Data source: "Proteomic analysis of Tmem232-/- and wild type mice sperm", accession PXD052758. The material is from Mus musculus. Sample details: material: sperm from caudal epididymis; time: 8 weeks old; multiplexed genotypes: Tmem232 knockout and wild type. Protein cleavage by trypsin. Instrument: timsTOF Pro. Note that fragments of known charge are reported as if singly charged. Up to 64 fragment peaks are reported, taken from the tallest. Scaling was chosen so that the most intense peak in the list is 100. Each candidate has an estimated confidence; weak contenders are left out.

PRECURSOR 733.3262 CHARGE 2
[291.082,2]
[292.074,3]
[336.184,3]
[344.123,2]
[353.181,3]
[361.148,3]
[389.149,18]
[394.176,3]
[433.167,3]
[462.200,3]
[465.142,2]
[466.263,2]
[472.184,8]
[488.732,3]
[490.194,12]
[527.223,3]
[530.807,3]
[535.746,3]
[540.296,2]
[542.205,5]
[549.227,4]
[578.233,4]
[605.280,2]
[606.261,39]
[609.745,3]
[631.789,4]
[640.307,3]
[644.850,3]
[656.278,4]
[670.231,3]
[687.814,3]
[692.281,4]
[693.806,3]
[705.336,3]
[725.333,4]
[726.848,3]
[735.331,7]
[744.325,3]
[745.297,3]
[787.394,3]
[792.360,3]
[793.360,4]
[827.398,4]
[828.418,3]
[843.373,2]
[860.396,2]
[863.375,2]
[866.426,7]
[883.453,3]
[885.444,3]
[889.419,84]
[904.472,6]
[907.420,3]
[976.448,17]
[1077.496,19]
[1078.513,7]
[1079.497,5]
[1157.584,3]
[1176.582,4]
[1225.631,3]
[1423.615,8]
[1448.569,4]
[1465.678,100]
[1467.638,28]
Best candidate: C(cam)EVTSPSVPSSC(cam)R 99%
Modifications: carbamidomethylation on C1 and carbamidomethylation on C12 | Chemical formula: C57H96N18O23S2 | Monoisotopic mass: 1464.6337 Da | Precursor mass error: +2.8 ppm | Observed mass: 1464.638 Da | Order taken from the database: C1-E2, P9-R13
Ion assignments: a3 (361.148), b3 (389.149), a4 (462.200), b4-H2O (472.184), y9²⁺ (488.732), b4 (490.194), y5 (606.261), b6-H2O (656.278), y6 (705.336), y7 (792.360), b8 (860.396), y8 (889.419), y9 (976.448), y10 (1077.496), y11 (1176.582)